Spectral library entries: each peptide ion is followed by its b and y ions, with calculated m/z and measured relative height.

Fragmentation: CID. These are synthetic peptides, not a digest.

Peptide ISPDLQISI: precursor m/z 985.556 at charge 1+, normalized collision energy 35
872.4724 / 4% y(8)
854.4618 / 19% b(8)
785.4404 / 77% y(7)
767.4298 / 100% b(7)
654.3457 / 53% b(6)
573.3607 / 2% y(5)
526.2871 / 5% b(5)
460.2766 / 5% y(4)
413.2031 / 4% b(4)

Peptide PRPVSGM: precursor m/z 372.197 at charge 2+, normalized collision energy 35
646.3341 / 6% y(6)
594.3358 / 91% b(6)
537.3143 / 57% b(5)
490.2330 / 89% y(5)
450.2823 / 77% b(4)
393.1802 / 1% y(4)
351.2139 / 24% b(3)
323.6707 / 3% y(6)^2+
297.6715 / 15% b(6)^2+
294.1118 / 35% y(3)
269.1608 / 4% b(5)^2+
254.1611 / 100% b(2)
225.6448 / 2% b(4)^2+
207.0798 / 41% y(2)
150.0583 / 57% y(1)

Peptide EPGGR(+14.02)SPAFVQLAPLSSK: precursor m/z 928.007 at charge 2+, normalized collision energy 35
1621.8696 / 1% b(16)
1534.8376 / 3% b(15)
1344.7522 / 4% y(13)
1324.7008 / 52% b(13)
1257.7201 / 4% y(12)
1253.6637 / 13% b(12)
1140.5796 / 5% b(11)
1089.6302 / 2% y(10)
1012.5211 / 6% b(10)
942.5618 / 2% y(9)
913.4526 / 2% b(9)
863.4860 / 100% y(17)^2+
854.9545 / 4% b(17)^2+
843.4935 / 5% y(8)
814.9596 / 13% y(16)^2+
811.4385 / 1% b(16)^2+
786.4489 / 3% y(15)^2+
767.9225 / 1% b(15)^2+
766.3842 / 2% b(8)
715.4349 / 5% y(7)
711.3804 / 2% b(14)^2+
662.8541 / 2% b(13)^2+
627.3355 / 3% b(12)^2+
602.3508 / 12% y(6)
598.2944 / 2% b(6)
531.3137 / 35% y(5)
506.7642 / 1% b(10)^2+
321.1768 / 4% y(3)

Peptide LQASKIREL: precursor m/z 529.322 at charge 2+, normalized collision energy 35
926.5418 / 2% b(8)
816.4938 / 100% y(7)
797.4992 / 3% b(7)
745.4567 / 29% y(6)
658.4246 / 12% y(5)
641.3981 / 6% b(6)
472.7798 / 52% y(8)^2+
463.7745 / 56% b(8)^2+
417.2456 / 21% y(3)
408.7505 / 28% y(7)^2+
400.2191 / 10% b(4)
399.2532 / 9% b(7)^2+
373.2320 / 1% y(6)^2+
313.1870 / 13% b(3)
242.1499 / 34% b(2)

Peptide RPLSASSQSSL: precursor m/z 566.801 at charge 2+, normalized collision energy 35
1001.5010 / 11% b(10)
914.4690 / 54% b(9)
879.4418 / 15% y(9)
827.4370 / 40% b(8)
766.3577 / 2% y(8)
699.3784 / 10% b(7)
679.3257 / 4% y(7)
612.3464 / 15% b(6)
608.2886 / 10% y(6)
525.3143 / 33% b(5)
521.2566 / 11% y(5)
501.2542 / 100% b(10)^2+
457.7382 / 31% b(9)^2+
454.2773 / 5% b(4)
434.2245 / 4% y(4)
414.2221 / 10% b(8)^2+
367.2452 / 6% b(3)
306.1660 / 9% y(3)
254.1611 / 9% b(2)
219.1339 / 51% y(2)

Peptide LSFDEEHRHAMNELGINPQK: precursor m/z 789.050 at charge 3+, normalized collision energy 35
1353.6005 / 3% b(11)
1351.6787 / 2% y(12)
1222.5599 / 3% b(10)
1214.6198 / 9% y(11)
1151.5228 / 4% b(9)
1143.5826 / 16% y(10)
1126.5293 / 10% y(19)^2+
1110.0186 / 20% b(19)^2+
1083.0133 / 17% y(18)^2+
1045.9893 / 5% b(18)^2+
1014.4639 / 12% b(8)
1012.5422 / 14% y(9)
1009.4791 / 18% y(17)^2+
997.4629 / 100% b(17)^2+
951.9656 / 12% y(16)^2+
940.4414 / 27% b(16)^2+
898.4993 / 11% y(8)
887.4443 / 13% y(15)^2+
883.8994 / 34% b(15)^2+
858.3629 / 5% b(7)
855.3887 / 31% b(14)^2+
822.9230 / 27% y(14)^2+
798.8466 / 10% b(13)^2+
769.4567 / 27% y(7)
754.3936 / 15% y(13)^2+
734.3253 / 28% b(12)^2+
721.3039 / 8% b(6)
677.3038 / 16% b(11)^2+
676.3430 / 16% y(12)^2+
656.3726 / 30% y(6)
611.7836 / 18% b(10)^2+
607.8135 / 3% y(11)^2+
599.3511 / 6% y(5)
592.2613 / 4% b(5)
576.2651 / 15% b(9)^2+
572.2950 / 5% y(10)^2+
507.7356 / 1% b(8)^2+
506.7747 / 2% y(9)^2+
486.2671 / 12% y(4)
463.2187 / 6% b(4)
449.7533 / 2% y(8)^2+
429.6851 / 2% b(7)^2+
385.2320 / 2% y(7)^2+
372.2242 / 19% y(3)
328.6899 / 1% y(6)^2+
300.1792 / 2% y(5)^2+
275.1714 / 2% y(2)